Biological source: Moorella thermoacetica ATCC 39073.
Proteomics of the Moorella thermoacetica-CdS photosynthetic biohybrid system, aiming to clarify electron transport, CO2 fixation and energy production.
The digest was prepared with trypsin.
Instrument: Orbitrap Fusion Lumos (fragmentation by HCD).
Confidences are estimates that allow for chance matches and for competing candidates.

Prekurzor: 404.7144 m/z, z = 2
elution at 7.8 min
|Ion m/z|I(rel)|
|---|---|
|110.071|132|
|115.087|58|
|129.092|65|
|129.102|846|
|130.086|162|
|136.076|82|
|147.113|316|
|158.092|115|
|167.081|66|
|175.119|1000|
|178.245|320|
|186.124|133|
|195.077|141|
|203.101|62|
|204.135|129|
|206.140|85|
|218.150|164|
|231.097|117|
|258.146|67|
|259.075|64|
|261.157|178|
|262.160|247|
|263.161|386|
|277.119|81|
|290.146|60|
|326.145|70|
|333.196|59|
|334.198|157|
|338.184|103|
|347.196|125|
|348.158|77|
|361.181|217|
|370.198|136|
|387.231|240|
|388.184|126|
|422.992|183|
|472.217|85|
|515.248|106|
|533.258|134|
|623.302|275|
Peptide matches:
* GKFEAEK	fairly confident, 85%
Mods: none
Calculated mass: 807.4127 Da
Matched intensity: 28%
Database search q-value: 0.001
Neutral mass: 807.414 Da
Order not fixed by the main ion series: G1-K2, A5-E6
Annotation: 129.10 is y1-H2O, 130.09 is y1-NH3, 147.11 is y1, 186.12 is b2, 258.15 is y2-H2O, 333.20 is b3, 347.20 is y3, 623.30 is y5